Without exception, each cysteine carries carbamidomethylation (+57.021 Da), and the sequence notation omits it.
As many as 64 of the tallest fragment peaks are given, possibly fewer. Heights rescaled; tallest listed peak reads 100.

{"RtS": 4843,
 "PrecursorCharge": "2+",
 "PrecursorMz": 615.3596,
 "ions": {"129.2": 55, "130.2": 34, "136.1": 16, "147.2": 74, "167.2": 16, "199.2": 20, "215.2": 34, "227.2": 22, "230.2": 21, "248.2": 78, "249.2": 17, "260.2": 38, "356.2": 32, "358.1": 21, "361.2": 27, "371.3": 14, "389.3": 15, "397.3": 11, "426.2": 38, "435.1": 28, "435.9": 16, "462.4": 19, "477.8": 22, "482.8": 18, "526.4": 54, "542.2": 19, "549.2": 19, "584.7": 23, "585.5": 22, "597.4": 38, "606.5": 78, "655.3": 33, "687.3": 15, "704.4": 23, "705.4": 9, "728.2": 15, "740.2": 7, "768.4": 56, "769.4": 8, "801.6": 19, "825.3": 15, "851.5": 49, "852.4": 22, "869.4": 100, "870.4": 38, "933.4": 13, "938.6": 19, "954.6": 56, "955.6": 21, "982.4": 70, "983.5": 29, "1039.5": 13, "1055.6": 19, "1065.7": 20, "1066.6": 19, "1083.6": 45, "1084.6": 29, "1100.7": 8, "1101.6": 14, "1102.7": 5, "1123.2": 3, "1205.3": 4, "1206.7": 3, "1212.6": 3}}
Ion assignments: b(7) = 869.4, y(2) = 248.2, precursor-H2O²⁺ = 606.5, y(1) = 147.2, b(8) = 982.4, b(6) = 768.4, y(1)-H2O = 129.2, b(4) = 526.4, b(7)-H2O = 851.5, b(9) = 1083.6, b(7) 13C = 870.4, b(5) = 655.3, b(9) 13C = 1084.6, b(8) 13C = 983.5, y(3) = 361.2, y(6) = 704.4, y(2)-H2O = 230.2, b(1) = 199.2, b(9)-H2O = 1065.7, a(9) = 1055.6, y(4) = 462.4, y(6)-NH3 = 687.3, y(6) 13C = 705.4, b(6) 13C = 769.4
Putative peptide: [+42.0106]-RVLDELTLTK
Assignment confidence: 75%
Lower-ranked matches: none close
Observed mass: 1228.705 Da

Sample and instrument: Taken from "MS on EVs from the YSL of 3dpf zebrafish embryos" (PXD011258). Species of origin: Danio rerio. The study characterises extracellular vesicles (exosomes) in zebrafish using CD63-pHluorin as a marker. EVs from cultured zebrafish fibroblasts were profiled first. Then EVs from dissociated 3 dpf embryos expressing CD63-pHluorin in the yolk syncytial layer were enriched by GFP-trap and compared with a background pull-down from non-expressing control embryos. Recorded for this sample: material: extracellular vesicles. Digestion protease: trypsin. The measurements used LTQ Orbitrap as the mass spectrometer and HCD for fragmentation. MS2 resolution: low (0.5 m/z tolerance).